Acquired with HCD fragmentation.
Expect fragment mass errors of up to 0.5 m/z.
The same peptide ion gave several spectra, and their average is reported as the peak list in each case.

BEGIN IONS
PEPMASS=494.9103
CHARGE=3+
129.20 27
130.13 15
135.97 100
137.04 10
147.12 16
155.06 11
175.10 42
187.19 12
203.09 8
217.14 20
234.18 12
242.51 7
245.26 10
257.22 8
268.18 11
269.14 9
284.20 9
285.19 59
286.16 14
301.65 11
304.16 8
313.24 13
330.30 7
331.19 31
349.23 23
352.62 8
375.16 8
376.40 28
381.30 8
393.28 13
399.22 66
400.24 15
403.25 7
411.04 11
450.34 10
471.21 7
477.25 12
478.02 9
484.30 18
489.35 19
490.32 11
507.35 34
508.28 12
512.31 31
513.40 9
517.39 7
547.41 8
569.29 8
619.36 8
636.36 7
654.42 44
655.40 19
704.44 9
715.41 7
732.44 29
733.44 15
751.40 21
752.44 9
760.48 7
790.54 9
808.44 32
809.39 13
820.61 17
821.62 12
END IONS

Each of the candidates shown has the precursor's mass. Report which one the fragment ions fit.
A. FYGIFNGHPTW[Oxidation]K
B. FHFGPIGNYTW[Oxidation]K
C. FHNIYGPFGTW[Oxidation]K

(C)
The counts of b and y ions that match are 6 for A, 8 for B and 14 for C.

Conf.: very high
Identified fragments: 135.97 = Y immonium; 399.22 = b3; 285.19 = b2; 654.42 = y5; 175.10 = y2^2+; 507.35 = y4; 808.44 = y7; 331.19 = y2-H2O; 512.31 = b4; 732.44 = b6; 376.40 = y6^2+; 349.23 = y2; 751.40 = y6; 655.40 = y5 iso1; 484.30 = a4; 147.12 = y1; 400.24 = b3 iso1; 733.44 = b6 iso1; 809.39 = y7 iso1; 508.28 = y4 iso1; 450.34 = y3; 752.44 = y6 iso1; 513.40 = b4 iso1; 257.22 = a2; 381.30 = b3-H2O; 517.39 = b9^2+; 636.36 = y5-H2O; 715.41 = b6-NH3